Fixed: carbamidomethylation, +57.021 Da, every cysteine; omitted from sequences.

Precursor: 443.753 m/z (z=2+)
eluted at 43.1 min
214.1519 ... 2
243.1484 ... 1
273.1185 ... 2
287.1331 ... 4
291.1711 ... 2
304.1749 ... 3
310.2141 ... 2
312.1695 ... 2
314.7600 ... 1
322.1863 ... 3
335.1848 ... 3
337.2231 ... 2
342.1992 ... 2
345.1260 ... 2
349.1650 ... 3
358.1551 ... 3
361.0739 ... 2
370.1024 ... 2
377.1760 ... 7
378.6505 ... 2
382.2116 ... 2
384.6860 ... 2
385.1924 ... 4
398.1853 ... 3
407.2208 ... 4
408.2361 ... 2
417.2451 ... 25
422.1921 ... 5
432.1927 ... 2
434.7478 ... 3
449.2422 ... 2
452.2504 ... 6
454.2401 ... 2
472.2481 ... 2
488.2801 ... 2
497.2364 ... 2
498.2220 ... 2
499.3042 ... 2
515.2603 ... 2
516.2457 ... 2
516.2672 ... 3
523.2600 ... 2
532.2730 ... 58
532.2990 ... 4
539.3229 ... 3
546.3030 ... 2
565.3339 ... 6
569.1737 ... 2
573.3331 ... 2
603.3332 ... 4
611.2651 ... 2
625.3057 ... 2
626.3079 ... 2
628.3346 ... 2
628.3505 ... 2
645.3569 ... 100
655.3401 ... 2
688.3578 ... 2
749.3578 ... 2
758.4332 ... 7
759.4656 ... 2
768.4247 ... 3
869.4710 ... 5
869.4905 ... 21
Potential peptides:
1. QILDLER, probability 0.99
Modifications: none; Formula: C38H67N11O13; Bonds covered: 4 of 6; Order not shown by the fragments: L5-R7
Peak annotations:
214.1519 → a(2)+
287.1331 → y(2)-NH3+
337.2231 → b(3)-H2O+
417.2451 → y(3)+
434.7478 → p-H2O++
452.2504 → b(4)-H2O+
532.2730 → y(4)+
565.3339 → b(5)-H2O+
628.3346 → y(5)-NH3+
645.3569 → y(5)+
758.4332 → y(6)+

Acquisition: The sample under study is from Flavobacterium johnsoniae. The study asks what the TamA-like lipoprotein TamL does in the Bacteroidota Flavobacterium johnsoniae, using an IPTG-controlled TamL depletion strain. Cells were grown with IPTG (TamL expressed) or without it (TamL depleted), and outer membrane fractions and outer membrane vesicles were compared by label-free proteomics, with lipidomics and pull-downs as further analyses. Conditions of this sample: medium: CYE medium. Proteolysis was carried out with trypsin. Acquisition instrument: timsTOF Pro.